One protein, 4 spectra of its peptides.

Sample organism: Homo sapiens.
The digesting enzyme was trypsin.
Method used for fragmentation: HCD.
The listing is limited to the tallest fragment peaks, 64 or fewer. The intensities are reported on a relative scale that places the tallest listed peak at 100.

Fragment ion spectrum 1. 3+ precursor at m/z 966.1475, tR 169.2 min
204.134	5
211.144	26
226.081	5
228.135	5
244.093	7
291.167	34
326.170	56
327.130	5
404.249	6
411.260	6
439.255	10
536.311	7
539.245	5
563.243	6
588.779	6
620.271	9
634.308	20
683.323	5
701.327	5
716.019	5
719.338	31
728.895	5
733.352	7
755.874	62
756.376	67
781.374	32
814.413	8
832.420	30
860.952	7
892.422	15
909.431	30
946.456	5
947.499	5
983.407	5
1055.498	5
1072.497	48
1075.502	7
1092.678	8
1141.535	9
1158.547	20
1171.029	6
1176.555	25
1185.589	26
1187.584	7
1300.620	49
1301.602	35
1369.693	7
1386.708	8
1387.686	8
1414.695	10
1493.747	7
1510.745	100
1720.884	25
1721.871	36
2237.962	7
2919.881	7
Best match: VTSM(+15.99)QGVINETPLPIDLYQFDDISGK
ID confidence: confident
Ions assigned: 204.134 [y2+], 211.144 [internal-PL], 226.081 [internal-NE-H2O], 228.135 [internal-IN], 244.093 [internal-NE], 291.167 [y3+], 326.170 [internal-PID], 404.249 [y4+], 439.255 [internal-LPID], 536.311 [internal-PLPID], 563.243 [b5+], 620.271 [b6+], 634.308 [y6+], 701.327 [b7-H2O+], 719.338 [b7+], 755.874 [y13++], 756.376 [y13++ 13C], 781.374 [y7+], 814.413 [b8-H2O+], 832.420 [b8+], 860.952 [y15++], 909.431 [y8+], 946.456 [b9+], 1072.497 [y9+], 1075.502 [b10+], 1158.547 [b11-H2O+], 1176.555 [b11+], 1185.589 [y10+], 1300.620 [y11+], 1386.708 [b13+], 1510.745 [y13+], 1720.884 [y15+]

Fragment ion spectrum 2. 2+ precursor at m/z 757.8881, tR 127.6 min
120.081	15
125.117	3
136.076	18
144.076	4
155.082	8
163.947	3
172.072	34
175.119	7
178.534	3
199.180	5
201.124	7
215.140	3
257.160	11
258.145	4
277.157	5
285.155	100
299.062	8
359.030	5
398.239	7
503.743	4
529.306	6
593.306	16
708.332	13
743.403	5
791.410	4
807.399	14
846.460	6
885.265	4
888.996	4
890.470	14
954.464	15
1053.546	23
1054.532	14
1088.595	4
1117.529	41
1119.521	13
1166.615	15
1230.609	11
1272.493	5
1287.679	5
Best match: NGLIYFVDGTM(+15.99)IR
ID confidence: confident
Ions assigned: 120.081 [immonium F], 136.076 [immonium Y], 144.076 [a2+], 172.072 [b2+], 175.119 [y1+], 257.160 [a3+], 285.155 [b3+], 398.239 [b4+], 529.306 [y5-CH4SO+], 593.306 [y5+], 708.332 [y6+], 743.403 [y7-CH4SO+], 807.399 [y7+], 890.470 [y8-CH4SO+], 954.464 [y8+], 1117.529 [y9+], 1166.615 [y10-CH4SO+], 1230.609 [y10+]

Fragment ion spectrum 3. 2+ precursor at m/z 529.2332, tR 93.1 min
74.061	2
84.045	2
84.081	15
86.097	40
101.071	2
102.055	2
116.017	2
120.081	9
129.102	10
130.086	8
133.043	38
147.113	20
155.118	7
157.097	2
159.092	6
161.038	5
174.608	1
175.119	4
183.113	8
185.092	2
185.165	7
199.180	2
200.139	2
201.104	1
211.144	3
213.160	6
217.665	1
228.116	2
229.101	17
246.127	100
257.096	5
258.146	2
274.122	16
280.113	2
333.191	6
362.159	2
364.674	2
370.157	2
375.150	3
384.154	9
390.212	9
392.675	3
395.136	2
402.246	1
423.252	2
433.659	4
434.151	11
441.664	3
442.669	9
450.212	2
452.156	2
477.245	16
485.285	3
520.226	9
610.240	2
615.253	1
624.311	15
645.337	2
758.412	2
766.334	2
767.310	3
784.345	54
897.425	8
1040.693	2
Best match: C(+57.02)LC(+57.02)FSGWK
ID confidence: confident
Ions assigned: 84.081 [immonium K-NH3], 86.097 [immonium L/I], 120.081 [immonium F], 129.102 [y1-H2O+], 130.086 [y1-NH3+], 133.043 [a1+], 147.113 [y1+], 159.092 [immonium W], 246.127 [a2+], 274.122 [b2+], 333.191 [y2+], 390.212 [y3+], 392.675 [y6++], 395.136 [internal-C(+57.02)FS], 434.151 [b3+], 452.156 [internal-C(+57.02)FSG], 477.245 [y4+], 520.226 [parent-H2O++], 624.311 [y5+], 766.334 [y6-H2O+], 767.310 [y6-NH3+], 784.345 [y6+], 897.425 [y7+]

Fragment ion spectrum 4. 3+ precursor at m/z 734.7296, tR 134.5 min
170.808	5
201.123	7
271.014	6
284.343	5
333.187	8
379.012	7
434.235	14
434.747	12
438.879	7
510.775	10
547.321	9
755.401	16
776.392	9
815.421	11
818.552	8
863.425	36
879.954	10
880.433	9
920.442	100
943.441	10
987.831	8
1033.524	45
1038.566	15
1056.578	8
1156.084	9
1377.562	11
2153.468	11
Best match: KVDQNGIISTLLGSNDLTSAR
ID confidence: confident
Ions assigned: 201.123 [internal-IS], 333.187 [y3+], 434.235 [y4+], 434.747 [b8++], 547.321 [y5+], 755.401 [b7+], 776.392 [y7+], 863.425 [y8+], 920.442 [y9+], 1033.524 [y10+], 1038.566 [b10-H2O+], 1056.578 [b10+]

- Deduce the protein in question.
  Teneurin-3 (TENM3, Q9P273).